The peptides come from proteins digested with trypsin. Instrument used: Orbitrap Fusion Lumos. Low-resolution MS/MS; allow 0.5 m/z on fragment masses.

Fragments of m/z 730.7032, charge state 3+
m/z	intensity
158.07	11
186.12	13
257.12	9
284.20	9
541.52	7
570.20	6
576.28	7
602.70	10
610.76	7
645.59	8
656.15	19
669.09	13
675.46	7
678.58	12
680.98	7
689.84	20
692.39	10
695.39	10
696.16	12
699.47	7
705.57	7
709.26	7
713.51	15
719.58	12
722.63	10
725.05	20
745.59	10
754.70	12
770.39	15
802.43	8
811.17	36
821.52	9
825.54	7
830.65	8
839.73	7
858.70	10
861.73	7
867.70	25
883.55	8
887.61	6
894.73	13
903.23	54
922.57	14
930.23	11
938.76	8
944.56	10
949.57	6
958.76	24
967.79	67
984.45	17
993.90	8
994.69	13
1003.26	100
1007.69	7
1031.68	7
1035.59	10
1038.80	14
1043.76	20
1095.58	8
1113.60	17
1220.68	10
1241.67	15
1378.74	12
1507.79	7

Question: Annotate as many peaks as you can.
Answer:
  284.20 y2
  576.28 y4
  713.51 y5
  770.39 y6
  883.55 y7
  984.45 y8
  1113.60 y9
  1241.67 y10
  1378.74 y11
  689.84 y11++
  1507.79 y12
  754.70 y12++
  811.17 y13++
  867.70 y14++
  903.23 y15++
  602.70 y15+++
  967.79 y16++
  1003.26 y17++
  669.09 y17+++
  1038.80 y18++
  186.12 b2
  257.12 b3
  570.20 b6
  949.57 b9
  695.39 y5-H2O
  1095.58 y9-H2O
  680.98 y11-H2O++
  745.59 y12-H2O++
  858.70 y14-H2O++
  958.76 y16-H2O++
  158.07 a2
  645.59 b12-H2O++ or y16+++
  725.05 p-H2O+++

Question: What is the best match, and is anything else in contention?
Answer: NAAEAILEHKETLGHYEHK
P(correct): 99%
Lower-ranked matches: none close